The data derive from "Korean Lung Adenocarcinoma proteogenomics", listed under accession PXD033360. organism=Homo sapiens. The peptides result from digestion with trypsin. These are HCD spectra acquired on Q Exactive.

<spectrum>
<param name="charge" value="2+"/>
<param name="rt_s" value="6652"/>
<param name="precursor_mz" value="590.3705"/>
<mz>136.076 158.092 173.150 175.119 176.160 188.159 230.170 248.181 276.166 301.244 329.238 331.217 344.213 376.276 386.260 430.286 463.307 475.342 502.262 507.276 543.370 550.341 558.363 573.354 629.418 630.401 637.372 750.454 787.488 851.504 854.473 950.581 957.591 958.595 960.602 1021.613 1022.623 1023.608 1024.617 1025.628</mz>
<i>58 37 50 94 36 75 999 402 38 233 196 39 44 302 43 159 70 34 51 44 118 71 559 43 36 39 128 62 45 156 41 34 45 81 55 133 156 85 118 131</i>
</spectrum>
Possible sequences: {"[TMT6plex]-VTLSSSK[TMT6plex]": 0.99}
Mods: a TMT 6/10/11-plex tag on the N-terminus and a TMT 6/10/11-plex tag on K7
Calculated mass: 1178.7276 Da
Precursor mass error: -1.0 ppm
Intensity explained: 49%
Backbone bonds with an ion: 6 of 6
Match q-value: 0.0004
Protein: WASH complex subunit 2A (WASHC2A, Q641Q2)
Position in protein: 517-523
Ion assignments:
230.17,cleaved tag
301.24,a1
329.24,b1
376.28,y1
430.29,b2
463.31,y2
543.37,b3
550.34,y3
630.40,b4
637.37,y4
750.45,y5
851.50,y6